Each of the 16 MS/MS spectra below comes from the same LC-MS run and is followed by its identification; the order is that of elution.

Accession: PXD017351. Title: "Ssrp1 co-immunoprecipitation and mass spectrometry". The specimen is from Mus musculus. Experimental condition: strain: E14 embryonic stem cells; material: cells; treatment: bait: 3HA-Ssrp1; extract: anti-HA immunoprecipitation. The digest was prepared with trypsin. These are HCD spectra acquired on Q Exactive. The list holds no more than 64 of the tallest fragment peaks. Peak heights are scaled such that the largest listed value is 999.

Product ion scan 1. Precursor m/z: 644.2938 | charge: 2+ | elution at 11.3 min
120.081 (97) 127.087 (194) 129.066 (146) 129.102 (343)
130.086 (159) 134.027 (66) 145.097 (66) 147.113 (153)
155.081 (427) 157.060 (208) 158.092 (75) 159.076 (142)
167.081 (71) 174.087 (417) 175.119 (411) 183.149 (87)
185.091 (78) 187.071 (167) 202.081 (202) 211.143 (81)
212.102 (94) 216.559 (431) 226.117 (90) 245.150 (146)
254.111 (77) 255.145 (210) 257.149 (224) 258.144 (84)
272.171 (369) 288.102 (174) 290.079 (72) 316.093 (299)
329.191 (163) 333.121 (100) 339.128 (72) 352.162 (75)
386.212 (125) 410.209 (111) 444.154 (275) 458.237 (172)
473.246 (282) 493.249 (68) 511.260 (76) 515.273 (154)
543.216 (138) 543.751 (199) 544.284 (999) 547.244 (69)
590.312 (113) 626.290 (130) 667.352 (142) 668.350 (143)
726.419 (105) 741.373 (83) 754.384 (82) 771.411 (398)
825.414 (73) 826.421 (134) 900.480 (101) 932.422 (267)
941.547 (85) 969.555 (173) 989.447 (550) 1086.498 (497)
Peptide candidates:
1) NSPGC[+58.0055]QVASNPR, 90%
Taxon: Mus musculus
Peak annotations: internal PG-CO at 127.087, internal PG at 155.081, y1-NH3 at 158.092, internal AS at 159.076, internal SP-H2O at 167.081, a2 at 174.087, y1 at 175.119, internal SP at 185.091, b2 at 202.081, internal NP at 212.102, y2-NH3 at 255.145, internal VAS at 258.144, y2 at 272.171, internal C[+58.0055]Q at 290.079, internal PGC[+58.0055] at 316.093, b4-NH3 at 339.128, y3 at 386.212, internal PGC[+58.0055]Q at 444.154, y4 at 473.246, y10++ at 543.751, y5 at 544.284, y7-NH3 at 754.384, y7 at 771.411, y8 at 932.422, y9 at 989.447, y10 at 1086.498

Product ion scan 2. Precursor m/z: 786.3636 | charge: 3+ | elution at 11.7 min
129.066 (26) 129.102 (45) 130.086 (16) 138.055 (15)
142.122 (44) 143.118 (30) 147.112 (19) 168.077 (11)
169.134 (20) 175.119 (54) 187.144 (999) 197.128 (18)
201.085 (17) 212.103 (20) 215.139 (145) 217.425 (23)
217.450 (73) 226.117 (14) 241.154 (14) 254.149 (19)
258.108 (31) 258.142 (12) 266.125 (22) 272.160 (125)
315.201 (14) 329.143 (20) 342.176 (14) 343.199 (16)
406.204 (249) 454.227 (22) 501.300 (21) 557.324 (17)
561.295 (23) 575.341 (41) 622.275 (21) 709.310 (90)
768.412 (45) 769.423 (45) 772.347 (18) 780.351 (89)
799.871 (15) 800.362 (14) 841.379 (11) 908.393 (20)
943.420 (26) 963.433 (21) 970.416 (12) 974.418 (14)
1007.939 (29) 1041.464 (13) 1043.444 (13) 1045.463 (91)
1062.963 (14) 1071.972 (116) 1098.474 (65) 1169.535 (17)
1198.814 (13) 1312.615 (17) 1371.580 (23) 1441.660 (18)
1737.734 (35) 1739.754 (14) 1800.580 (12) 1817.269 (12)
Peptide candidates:
1) TIGAEASEARPNDAGHASTDSGSR, 99%
Share of listed intensity explained: 74%
Taxon: Mus musculus
Order taken from the database: T1-I2, A6-E8, A9-R10, P11-D13, G15-H16, T19-D20, S21-S23
Peak annotations: internal GA at 129.066, y1 at 175.119, a2 at 187.144, b2-H2O at 197.128, internal AE at 201.085, internal PN at 212.103, b2 at 215.139, b3-H2O at 254.149, internal GAE at 258.108, internal AGH at 266.125, b3 at 272.160, a4 at 315.201, internal GAEA at 329.143, b4 at 343.199, y4 at 406.204, b5-H2O at 454.227, y6 at 622.275, y7 at 709.310, y8 at 780.351, y16++ at 799.871, y19++ at 943.420, y10 at 974.418, y20++ at 1007.939, y21++ at 1043.444, y11 at 1045.463, y22-H2O++ at 1062.963, y22++ at 1071.972, b13 at 1312.615, y14 at 1371.580

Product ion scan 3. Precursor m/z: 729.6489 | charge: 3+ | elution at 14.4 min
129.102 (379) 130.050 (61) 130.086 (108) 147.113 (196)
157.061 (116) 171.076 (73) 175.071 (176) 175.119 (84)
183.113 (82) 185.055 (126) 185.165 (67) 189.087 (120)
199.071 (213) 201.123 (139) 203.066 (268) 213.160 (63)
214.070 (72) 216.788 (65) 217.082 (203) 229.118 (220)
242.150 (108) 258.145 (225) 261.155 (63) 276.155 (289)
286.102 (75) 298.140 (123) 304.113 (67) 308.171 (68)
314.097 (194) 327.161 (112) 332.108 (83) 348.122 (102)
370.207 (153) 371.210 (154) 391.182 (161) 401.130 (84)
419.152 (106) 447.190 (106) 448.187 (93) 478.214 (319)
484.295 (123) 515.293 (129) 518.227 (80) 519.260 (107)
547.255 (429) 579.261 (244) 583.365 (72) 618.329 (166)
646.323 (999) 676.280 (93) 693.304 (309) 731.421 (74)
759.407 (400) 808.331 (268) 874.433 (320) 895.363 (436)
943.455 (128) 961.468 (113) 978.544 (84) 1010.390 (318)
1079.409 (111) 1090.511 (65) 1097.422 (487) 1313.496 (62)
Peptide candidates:
1) KASC[+58.0055]VVIDSESDSDNTSDEK, 90%
Taxon: Mus musculus
Peak annotations: y1-H2O at 129.102, y1-NH3 at 130.086, y1 at 147.113, internal TS-H2O at 171.076, internal DS-CO at 175.071, b2-NH3 at 183.113, internal DS-H2O at 185.055, internal VI-CO at 185.165, internal TS at 189.087, internal SE-H2O at 199.071, internal ID-CO at 201.123, internal DS at 203.066, internal VI at 213.160, internal SE at 217.082, internal ID at 229.118, y2-H2O at 258.145, y2 at 276.155, internal SES-H2O at 286.102, internal SES at 304.113, internal DSE-H2O at 314.097, internal DSE at 332.108, internal SC[+58.0055]V at 348.122, y3 at 391.182, internal SC[+58.0055]VV at 447.190, b4 at 448.187, y4 at 478.214, a5 at 519.260, b5 at 547.255, y5 at 579.261, a6 at 618.329, b6 at 646.323, y6-NH3 at 676.280, y6 at 693.304, b7 at 759.407, y7 at 808.331, b8 at 874.433, y8 at 895.363, b9-H2O at 943.455, b9 at 961.468, y9 at 1010.390, y10-H2O at 1079.409, b10 at 1090.511, y10 at 1097.422, y12 at 1313.496

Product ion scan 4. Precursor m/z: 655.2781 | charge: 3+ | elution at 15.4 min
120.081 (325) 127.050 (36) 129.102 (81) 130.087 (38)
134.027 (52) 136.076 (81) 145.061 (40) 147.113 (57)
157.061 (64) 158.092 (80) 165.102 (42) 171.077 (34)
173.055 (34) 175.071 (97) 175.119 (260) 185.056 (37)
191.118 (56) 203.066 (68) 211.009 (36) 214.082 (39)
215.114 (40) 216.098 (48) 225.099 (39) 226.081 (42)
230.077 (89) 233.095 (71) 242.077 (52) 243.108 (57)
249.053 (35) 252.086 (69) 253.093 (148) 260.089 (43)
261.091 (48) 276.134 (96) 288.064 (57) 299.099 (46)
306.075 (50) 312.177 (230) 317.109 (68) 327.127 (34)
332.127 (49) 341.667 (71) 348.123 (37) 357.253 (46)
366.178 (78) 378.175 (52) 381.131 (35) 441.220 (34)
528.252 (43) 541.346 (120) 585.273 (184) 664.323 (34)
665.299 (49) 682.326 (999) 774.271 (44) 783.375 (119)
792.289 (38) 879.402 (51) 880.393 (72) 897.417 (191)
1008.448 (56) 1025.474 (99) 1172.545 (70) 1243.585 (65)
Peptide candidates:
1) GGDSGSC[+58.0055]VAFQNTPGSEHR, 90%
Taxon: Mus musculus
Peak annotations: immonium F at 120.081, internal SG-H2O at 127.050, internal SG at 145.061, y1-NH3 at 158.092, internal GD at 173.055, internal DS-CO at 175.071, y1 at 175.119, internal DS-H2O at 185.056, internal DS at 203.066, internal QN-CO at 215.114, internal NT at 216.098, b3 at 230.077, internal C[+58.0055]V-CO at 233.095, internal GDS-H2O at 242.077, internal QN at 243.108, internal SC[+58.0055] at 249.053, internal GDS at 260.089, internal C[+58.0055]V at 261.091, internal FQ at 276.134, internal GSC[+58.0055]-H2O at 288.064, b4-H2O at 299.099, internal GSC[+58.0055] at 306.075, y2 at 312.177, b4 at 317.109, internal C[+58.0055]VA at 332.127, y6++ at 341.667, internal SC[+58.0055]V at 348.123, y3 at 441.220, y4 at 528.252, y5 at 585.273, y6-NH3 at 665.299, y6 at 682.326, b9-H2O at 774.271, y7 at 783.375, b9 at 792.289, y8-H2O at 879.402, y8-NH3 at 880.393, y8 at 897.417, y9-NH3 at 1008.448, y9 at 1025.474, y10 at 1172.545, y11 at 1243.585

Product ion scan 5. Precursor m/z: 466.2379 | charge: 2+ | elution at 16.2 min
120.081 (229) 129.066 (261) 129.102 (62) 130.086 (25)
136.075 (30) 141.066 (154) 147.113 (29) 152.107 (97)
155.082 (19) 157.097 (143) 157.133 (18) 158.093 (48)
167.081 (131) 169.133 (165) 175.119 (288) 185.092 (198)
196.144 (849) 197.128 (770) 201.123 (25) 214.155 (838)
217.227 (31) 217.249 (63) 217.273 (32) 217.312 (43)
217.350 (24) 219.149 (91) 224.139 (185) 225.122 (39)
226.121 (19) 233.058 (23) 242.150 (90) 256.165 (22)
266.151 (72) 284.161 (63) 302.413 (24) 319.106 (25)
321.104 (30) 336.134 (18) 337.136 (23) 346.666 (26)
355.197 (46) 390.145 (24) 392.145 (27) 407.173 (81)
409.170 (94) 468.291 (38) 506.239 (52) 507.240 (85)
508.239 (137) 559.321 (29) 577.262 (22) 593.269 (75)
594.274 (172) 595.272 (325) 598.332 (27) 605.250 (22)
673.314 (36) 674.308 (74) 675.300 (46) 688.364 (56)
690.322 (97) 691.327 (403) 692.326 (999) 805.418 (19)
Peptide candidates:
1) QLPSVAC[+58.0055]R, 90%
Taxon: Mus musculus
Peak annotations: y1-NH3 at 158.093, y1 at 175.119, a2 at 214.155, b2-H2O at 224.139, b2-NH3 at 225.122, b2 at 242.150, internal PSV-H2O at 266.151, internal PSV at 284.161, y2-NH3 at 319.106, y2 at 336.134, internal PSVA at 355.197, y3-NH3 at 390.145, y3 at 407.173, y4 at 506.239, y5 at 593.269, y6 at 690.322

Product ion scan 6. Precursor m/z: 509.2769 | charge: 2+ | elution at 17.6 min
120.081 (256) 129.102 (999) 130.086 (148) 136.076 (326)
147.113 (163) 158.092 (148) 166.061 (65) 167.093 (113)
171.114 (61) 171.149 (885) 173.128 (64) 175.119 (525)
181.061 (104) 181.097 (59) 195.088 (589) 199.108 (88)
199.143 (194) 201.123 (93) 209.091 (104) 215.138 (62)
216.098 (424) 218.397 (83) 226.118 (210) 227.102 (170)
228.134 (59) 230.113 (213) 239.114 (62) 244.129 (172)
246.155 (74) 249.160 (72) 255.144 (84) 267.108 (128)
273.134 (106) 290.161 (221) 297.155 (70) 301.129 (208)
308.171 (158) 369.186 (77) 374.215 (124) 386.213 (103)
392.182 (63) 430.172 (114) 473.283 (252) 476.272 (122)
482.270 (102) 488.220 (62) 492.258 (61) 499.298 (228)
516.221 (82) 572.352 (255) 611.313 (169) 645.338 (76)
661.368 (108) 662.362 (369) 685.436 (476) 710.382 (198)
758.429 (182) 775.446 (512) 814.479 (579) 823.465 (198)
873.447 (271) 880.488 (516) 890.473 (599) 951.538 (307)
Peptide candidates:
1) HGLVTFSTR, 99%
Share of listed intensity explained: 23%
Taxon: Mus musculus
Order taken from the database: T5-T8
Peak annotations: immonium F at 120.081, y1-NH3 at 158.092, a2 at 167.093, y1 at 175.119, b2 at 195.088, b3-H2O at 290.161, y5-H2O++ at 297.155, b3 at 308.171, y4-H2O at 492.258, y5 at 611.313, y6 at 710.382, y7 at 823.465, y8 at 880.488

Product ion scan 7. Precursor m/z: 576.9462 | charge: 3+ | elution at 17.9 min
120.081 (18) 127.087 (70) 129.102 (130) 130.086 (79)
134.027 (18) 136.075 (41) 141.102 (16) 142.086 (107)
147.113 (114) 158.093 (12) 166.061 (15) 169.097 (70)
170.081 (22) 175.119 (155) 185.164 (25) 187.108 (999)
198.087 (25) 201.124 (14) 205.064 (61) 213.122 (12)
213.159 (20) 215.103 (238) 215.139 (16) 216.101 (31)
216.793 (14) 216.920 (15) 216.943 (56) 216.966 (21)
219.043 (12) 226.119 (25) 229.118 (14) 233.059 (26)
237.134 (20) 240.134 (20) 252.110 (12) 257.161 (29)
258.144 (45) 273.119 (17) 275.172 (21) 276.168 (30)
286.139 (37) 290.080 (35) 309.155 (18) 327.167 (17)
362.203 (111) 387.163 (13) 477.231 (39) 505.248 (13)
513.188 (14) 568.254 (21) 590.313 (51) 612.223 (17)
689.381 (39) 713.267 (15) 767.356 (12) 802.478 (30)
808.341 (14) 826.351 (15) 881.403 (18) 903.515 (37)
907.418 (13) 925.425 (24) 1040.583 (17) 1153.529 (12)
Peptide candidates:
1) DVAC[+58.0055]GANHTLVLDSQK, 90%
Taxon: Mus musculus
Peak annotations: y1-H2O at 129.102, y1-NH3 at 130.086, y1 at 147.113, internal LV-CO at 185.164, a2 at 187.108, internal LD-CO at 201.124, internal AC[+58.0055]-CO at 205.064, internal LV at 213.159, b2 at 215.103, internal TL at 215.139, internal C[+58.0055]G at 219.043, internal LD at 229.118, internal AC[+58.0055] at 233.059, internal NH at 252.110, y2-H2O at 257.161, a3 at 258.144, y2 at 275.172, b3 at 286.139, internal AC[+58.0055]G at 290.080, y3 at 362.203, y4 at 477.231, y5 at 590.313, y6 at 689.381, y7 at 802.478, y8 at 903.515, y9 at 1040.583

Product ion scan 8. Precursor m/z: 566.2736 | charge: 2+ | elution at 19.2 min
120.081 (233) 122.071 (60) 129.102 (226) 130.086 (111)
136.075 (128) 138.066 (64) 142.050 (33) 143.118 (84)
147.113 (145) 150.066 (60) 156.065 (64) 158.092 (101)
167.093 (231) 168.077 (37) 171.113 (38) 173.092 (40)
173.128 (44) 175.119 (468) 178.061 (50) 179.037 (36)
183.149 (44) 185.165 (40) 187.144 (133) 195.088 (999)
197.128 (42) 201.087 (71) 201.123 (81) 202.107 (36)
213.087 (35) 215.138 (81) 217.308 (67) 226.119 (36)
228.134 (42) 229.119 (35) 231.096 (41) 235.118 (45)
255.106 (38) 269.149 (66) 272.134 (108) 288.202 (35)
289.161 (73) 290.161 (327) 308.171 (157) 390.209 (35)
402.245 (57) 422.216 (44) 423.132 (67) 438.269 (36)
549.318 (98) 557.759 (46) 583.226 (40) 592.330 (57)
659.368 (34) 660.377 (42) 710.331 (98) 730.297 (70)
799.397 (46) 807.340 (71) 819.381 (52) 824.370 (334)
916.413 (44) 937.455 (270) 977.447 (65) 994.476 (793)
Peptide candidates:
1) HGINC[+58.0055]FINR, 90%
Taxon: Mus musculus
Peak annotations: immonium F at 120.081, internal GI-CO at 143.118, y1-NH3 at 158.092, a2 at 167.093, internal GI at 171.113, y1 at 175.119, b2 at 195.088, internal IN at 228.134, y2-NH3 at 272.134, y2 at 289.161, b3-H2O at 290.161, b3 at 308.171, y3 at 402.245, b4 at 422.216, internal NC[+58.0055]F at 423.132, y4 at 549.318, precursor-NH3++ at 557.759, b5 at 583.226, y5 at 710.331, b6 at 730.297, y6-NH3 at 807.340, y6 at 824.370, y7 at 937.455, y8-NH3 at 977.447, y8 at 994.476

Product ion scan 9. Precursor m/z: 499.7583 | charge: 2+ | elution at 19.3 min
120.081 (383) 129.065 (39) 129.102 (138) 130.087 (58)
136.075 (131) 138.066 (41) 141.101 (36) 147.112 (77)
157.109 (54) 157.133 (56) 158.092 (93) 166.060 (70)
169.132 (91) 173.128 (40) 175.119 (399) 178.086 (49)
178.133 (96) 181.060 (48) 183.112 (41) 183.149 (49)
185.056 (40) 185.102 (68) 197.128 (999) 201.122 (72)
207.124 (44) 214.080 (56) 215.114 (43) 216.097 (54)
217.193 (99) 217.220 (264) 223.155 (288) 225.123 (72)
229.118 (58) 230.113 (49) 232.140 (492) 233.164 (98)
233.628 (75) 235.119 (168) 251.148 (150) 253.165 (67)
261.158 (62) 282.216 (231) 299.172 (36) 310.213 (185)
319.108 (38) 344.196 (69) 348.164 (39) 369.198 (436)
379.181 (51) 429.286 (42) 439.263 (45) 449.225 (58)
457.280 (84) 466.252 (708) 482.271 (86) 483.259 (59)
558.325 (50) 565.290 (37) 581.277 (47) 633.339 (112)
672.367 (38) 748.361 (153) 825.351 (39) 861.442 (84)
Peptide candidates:
1) HLDLALC[+58.0055]R, 90%
Taxon: Mus musculus
Peak annotations: y1-H2O at 157.109, y1-NH3 at 158.092, y1 at 175.119, a2 at 223.155, b2 at 251.148, y2-NH3 at 319.108, b3-H2O at 348.164, y3 at 449.225, y5 at 633.339, y6 at 748.361, y7 at 861.442

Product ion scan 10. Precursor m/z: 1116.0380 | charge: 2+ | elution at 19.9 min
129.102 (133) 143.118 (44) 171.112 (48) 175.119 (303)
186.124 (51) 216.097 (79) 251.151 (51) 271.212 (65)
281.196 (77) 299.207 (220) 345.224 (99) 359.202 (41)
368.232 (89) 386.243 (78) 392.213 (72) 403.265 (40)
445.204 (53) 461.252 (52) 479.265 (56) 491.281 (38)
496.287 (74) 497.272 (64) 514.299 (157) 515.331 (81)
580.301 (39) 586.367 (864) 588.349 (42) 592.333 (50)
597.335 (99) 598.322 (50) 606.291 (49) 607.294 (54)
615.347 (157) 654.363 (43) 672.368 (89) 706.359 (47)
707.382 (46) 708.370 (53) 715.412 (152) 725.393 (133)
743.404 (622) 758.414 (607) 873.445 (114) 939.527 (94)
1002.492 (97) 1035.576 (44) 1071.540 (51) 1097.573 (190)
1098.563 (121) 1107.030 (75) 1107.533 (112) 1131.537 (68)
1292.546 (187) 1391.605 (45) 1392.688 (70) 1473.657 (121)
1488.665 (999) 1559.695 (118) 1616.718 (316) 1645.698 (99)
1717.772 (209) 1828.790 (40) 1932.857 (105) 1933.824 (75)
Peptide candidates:
1) KGISQTGAPVC[+58.0055]EEDGDAGLGIR, 90%
Peak annotations: internal GI-CO at 143.118, internal GI at 171.112, y1 at 175.119, b2 at 186.124, internal SQ at 216.097, a3 at 271.212, b3-H2O at 281.196, b3 at 299.207, y3 at 345.224, b4-H2O at 368.232, b4 at 386.243, b5-H2O at 496.287, b5-NH3 at 497.272, b5 at 514.299, y5 at 515.331, y6 at 586.367, b6-H2O at 597.335, b6-NH3 at 598.322, b12-H2O++ at 606.291, b6 at 615.347, b7-H2O at 654.363, b7 at 672.368, a8 at 715.412, b8-H2O at 725.393, b8 at 743.404, y8 at 758.414, y9 at 873.445, b10 at 939.527, y10 at 1002.492, precursor-H2O++ at 1107.030, precursor-NH3++ at 1107.533, y11 at 1131.537, y12 at 1292.546, y13 at 1391.605, b14 at 1473.657, y14 at 1488.665, y15 at 1559.695, y16 at 1616.718, b16 at 1645.698, y17 at 1717.772, y18-NH3 at 1828.790, y19 at 1932.857

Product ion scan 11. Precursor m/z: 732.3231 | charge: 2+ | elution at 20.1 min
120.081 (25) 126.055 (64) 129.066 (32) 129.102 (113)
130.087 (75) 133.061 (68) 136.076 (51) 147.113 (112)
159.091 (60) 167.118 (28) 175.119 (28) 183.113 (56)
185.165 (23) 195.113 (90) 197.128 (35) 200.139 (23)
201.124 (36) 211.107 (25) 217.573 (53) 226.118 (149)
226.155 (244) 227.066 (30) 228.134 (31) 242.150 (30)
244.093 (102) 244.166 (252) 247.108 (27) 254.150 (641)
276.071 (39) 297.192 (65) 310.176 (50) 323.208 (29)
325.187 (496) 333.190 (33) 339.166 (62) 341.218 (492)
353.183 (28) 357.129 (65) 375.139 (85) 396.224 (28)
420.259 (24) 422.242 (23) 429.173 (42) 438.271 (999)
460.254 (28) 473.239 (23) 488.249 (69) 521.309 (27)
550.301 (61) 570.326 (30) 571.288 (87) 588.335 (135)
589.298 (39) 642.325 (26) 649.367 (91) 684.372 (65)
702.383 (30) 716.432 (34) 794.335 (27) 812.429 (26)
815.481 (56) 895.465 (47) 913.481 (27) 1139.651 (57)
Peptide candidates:
1) DQNALQHC[+58.0055]YWK, 90%
Taxon: Mus musculus
Peak annotations: y1-H2O at 129.102, y1-NH3 at 130.087, immonium Y at 136.076, y1 at 147.113, immonium W at 159.091, b2-NH3 at 227.066, b2 at 244.093, y2 at 333.190, b4 at 429.173, y5 at 794.335

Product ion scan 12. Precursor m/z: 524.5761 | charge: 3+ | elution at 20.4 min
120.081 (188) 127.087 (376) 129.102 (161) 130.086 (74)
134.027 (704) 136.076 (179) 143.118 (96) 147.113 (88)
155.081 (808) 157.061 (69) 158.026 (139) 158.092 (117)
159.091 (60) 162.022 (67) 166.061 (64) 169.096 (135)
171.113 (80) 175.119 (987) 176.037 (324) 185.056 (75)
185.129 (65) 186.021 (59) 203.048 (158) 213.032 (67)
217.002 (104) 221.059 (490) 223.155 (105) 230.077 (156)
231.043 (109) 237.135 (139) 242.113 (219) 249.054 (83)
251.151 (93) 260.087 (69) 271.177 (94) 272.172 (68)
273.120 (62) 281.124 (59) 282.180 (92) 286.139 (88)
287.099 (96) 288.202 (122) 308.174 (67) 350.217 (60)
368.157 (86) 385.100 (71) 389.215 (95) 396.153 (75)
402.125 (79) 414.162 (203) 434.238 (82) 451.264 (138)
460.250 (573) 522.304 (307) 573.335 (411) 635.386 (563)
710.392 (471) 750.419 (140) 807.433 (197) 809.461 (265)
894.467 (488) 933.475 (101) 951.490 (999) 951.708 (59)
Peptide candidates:
1) C[+58.0055]SDNDGIVHIAVDR, 90%
Taxon: Mus musculus
Peak annotations: a1 at 134.027, y1-NH3 at 158.092, y1 at 175.119, a2 at 221.059, b2-H2O at 231.043, b2 at 249.054, y2-NH3 at 273.120, internal DGI at 286.139, internal NDG at 287.099, internal IVH at 350.217, y3 at 389.215, internal DNDG at 402.125, y4 at 460.250, y5 at 573.335, y6 at 710.392, y7 at 809.461

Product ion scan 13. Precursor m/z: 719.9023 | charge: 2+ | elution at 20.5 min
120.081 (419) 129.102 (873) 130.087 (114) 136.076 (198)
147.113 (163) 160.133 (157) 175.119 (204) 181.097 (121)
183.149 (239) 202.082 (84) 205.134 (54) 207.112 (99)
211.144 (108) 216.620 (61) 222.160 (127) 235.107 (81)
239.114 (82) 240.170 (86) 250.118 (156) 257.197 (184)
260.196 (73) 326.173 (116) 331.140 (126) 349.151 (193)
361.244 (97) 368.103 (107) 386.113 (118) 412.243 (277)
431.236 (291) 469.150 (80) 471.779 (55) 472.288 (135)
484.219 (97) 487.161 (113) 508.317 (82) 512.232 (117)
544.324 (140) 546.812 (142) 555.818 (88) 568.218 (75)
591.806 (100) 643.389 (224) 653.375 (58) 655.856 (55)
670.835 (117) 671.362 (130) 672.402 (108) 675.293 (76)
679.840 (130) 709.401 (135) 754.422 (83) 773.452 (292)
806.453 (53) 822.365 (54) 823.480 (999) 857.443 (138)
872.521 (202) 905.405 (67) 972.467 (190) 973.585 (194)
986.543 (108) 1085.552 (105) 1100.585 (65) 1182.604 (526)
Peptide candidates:
1) KKPLDGEYFTLK, 99%
Share of listed intensity explained: 35%
Order taken from the database: G6-Y8
Peak annotations: immonium F at 120.081, y1-H2O at 129.102, y1-NH3 at 130.087, immonium Y at 136.076, y1 at 147.113, b2-NH3 at 240.170, b2 at 257.197, y2 at 260.196, internal PLD at 326.173, y3 at 361.244, y4 at 508.317, internal PLDGE at 512.232, y10++ at 591.806, y11++ at 655.856, y7 at 857.443, y8 at 972.467, y9 at 1085.552, y10 at 1182.604

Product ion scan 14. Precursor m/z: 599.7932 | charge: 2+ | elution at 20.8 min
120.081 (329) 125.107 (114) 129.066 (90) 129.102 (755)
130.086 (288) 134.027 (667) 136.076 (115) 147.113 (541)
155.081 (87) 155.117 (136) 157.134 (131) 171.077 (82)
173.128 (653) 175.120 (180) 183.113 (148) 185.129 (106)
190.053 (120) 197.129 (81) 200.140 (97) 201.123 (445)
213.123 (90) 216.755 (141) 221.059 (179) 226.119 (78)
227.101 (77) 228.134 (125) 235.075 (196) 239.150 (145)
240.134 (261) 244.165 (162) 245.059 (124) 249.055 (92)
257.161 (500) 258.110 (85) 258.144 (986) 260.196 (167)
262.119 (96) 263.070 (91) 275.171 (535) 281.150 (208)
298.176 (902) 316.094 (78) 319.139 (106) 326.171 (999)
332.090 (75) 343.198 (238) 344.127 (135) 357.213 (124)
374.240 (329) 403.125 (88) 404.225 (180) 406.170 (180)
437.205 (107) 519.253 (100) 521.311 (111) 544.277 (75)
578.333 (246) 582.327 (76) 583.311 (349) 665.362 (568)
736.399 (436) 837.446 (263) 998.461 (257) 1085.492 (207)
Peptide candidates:
1) LSC[+58.0055]TASGFNIK, 90%
Peak annotations: immonium F at 120.081, y1-H2O at 129.102, y1-NH3 at 130.086, y1 at 147.113, a2 at 173.128, b2-H2O at 183.113, b2 at 201.123, y2 at 260.196, internal GFN at 319.139, b3-H2O at 344.127, y3-NH3 at 357.213, y3 at 374.240, internal SGFN at 406.170, y4 at 521.311, y5 at 578.333, y6 at 665.362, y7 at 736.399, y8 at 837.446, y9 at 998.461, y10 at 1085.492

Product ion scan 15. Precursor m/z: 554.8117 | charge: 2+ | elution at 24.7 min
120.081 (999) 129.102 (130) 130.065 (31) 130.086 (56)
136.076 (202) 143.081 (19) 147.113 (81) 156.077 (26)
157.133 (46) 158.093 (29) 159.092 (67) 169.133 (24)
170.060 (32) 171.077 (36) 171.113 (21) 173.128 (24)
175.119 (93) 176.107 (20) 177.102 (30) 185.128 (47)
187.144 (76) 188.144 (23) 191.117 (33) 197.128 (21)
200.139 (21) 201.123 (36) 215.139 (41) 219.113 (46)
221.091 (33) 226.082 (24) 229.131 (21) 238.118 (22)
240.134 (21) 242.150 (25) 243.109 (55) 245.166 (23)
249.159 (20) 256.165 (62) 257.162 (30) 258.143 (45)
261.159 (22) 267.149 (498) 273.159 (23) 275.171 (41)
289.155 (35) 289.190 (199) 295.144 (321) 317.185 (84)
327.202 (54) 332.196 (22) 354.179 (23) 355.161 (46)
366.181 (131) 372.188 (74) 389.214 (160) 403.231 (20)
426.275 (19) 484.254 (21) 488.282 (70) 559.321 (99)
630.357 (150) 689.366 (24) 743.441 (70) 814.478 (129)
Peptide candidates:
1) FFALAAVNQK, 99%
Share of listed intensity explained: 70%
Taxon: Mus musculus
Order taken from the database: none
Peak annotations: immonium F at 120.081, y1-H2O at 129.102, y1-NH3 at 130.086, internal AA at 143.081, y1 at 147.113, internal AL-CO at 157.133, internal AV at 171.113, internal AL at 185.128, internal FA-CO at 191.117, internal FA at 219.113, internal AAV at 242.150, internal NQ at 243.109, internal ALA at 256.165, y2-H2O at 257.162, y2-NH3 at 258.143, a2 at 267.149, y2 at 275.171, b2 at 295.144, internal ALAA at 327.202, internal FAL at 332.196, b3 at 366.181, y3-NH3 at 372.188, y3 at 389.214, internal FALA at 403.231, y4 at 488.282, y5 at 559.321, y6 at 630.357, y7 at 743.441, y8 at 814.478

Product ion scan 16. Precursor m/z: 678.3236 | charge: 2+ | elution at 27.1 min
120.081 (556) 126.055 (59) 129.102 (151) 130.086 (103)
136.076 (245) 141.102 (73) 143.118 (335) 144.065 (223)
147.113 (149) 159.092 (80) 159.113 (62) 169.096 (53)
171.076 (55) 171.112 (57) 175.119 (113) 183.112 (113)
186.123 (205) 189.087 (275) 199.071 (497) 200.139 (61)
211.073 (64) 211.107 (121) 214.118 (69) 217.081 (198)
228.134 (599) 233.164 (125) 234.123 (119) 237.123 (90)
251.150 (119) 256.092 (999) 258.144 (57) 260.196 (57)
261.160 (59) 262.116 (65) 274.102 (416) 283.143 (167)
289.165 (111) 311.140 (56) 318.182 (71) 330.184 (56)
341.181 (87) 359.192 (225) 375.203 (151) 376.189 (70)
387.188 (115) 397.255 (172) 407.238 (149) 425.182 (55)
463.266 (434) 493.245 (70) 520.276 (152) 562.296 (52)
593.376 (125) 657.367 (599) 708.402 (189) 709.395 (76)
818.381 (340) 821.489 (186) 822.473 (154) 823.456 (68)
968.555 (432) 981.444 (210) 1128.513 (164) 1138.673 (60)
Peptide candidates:
1) INFYC[+58.0055]PGSALGR, 90%
Peak annotations: immonium F at 120.081, immonium Y at 136.076, y1 at 175.119, a2 at 200.139, b2-NH3 at 211.107, b2 at 228.134, b3 at 375.203, internal NFY at 425.182, y7 at 657.367, y8 at 818.381, y9 at 981.444, y10 at 1128.513